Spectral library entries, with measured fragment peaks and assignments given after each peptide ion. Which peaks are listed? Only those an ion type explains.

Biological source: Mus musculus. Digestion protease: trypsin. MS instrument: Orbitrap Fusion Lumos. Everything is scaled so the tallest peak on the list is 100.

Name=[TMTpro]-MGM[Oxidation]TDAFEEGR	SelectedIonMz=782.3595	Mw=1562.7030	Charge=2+
peak_mz,abundance,label
112.0866,8,immonium R-NH3
120.0806,10,immonium F
157.1079,6,y1-H2O
175.1190,25,y1
232.1400,30,y2
305.2151,20,tag ion
361.1831,29,y3
436.2550,20,b1
640.3069,8,b3
691.3033,10,y6-NH3
708.3311,100,y6
792.3886,19,b5-CH4SO
823.3597,33,y7
863.4239,13,b6-CH4SO
907.3829,8,y8-NH3
924.4055,13,y8
1064.4645,24,y10-CH4SO
1268.5795,11,b9-CH4SO
Match confidence: high, 85%
Other possibilities: [TMTpro]-M[Oxidation]GMTDAFEEGR | very low, 15%

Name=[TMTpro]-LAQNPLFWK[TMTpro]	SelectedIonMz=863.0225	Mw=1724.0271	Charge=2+
peak_mz,abundance,label
305.2137,46,tag ion
390.3030,46,a1
418.2980,100,b1
451.3192,48,y1
489.3352,12,b2
617.3932,12,b3
637.3988,16,y2
703.4420,6,a4
731.4367,24,b4
784.4651,9,y3
828.4896,4,b5
941.5732,8,b6
994.6024,13,y5
1088.6379,6,b7
Match confidence: very high, 99%

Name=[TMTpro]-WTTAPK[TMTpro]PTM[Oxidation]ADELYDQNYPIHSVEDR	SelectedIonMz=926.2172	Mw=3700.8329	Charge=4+
peak_mz,abundance,label
110.0710,75,immonium H
136.0764,30,immonium Y
175.1190,25,y1
290.1462,13,y2
305.2150,29,tag ion
491.2946,22,b1
605.2907,33,y5
693.3920,16,b3
742.3493,46,y6
764.4279,37,b4
855.4338,10,y7
952.4854,100,y8
1115.5575,15,y9
1293.7826,73,b6
1357.6525,8,y11
1954.0281,16,b12
2067.0994,10,b13
Match confidence: very high, 99%

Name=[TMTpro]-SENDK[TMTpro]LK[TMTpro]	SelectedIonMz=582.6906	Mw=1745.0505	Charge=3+
peak_mz,abundance,label
305.2140,55,tag ion
392.2463,24,b1
451.3196,100,y1
521.2884,15,b2
564.4042,26,y2
591.8348,13,b5 2+
750.3585,58,b4
996.7059,26,y3
1164.6576,61,b5-H2O
1295.7452,14,b6
Match confidence: very high, 98%

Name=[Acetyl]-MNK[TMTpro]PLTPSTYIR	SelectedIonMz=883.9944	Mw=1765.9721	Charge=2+
peak_mz,abundance,label
175.1187,50,y1
305.2139,82,tag ion
692.4091,19,a3
719.3717,10,y6-NH3
720.4026,64,b3
736.3987,44,y6
837.4421,10,y7
930.5372,16,b5
1030.5614,12,y9-NH3
1031.5875,21,b6
1047.5807,100,y9
1479.8853,11,y10
1593.9330,15,y11
Match confidence: very high, 99%

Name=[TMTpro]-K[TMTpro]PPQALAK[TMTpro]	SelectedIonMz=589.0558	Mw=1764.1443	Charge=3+
peak_mz,abundance,label
305.2132,23,tag ion
394.2071,5,int. PPQA
451.3184,24,y1
507.2898,8,int. PPQAL
522.3552,17,y2
578.3270,4,int. PPQALA
622.4027,9,b6 2+
635.4393,12,y3
657.9227,5,b7 2+
706.4755,14,y4
709.5192,7,a1
737.5142,51,b1
817.5046,5,y5-NH3
834.5400,4,y5
834.5675,4,b2
931.5883,11,y6
1028.6383,100,y7
1059.6791,10,b4
1112.7069,5,b5-H2O
1130.7144,15,b5
Match confidence: very high, 99%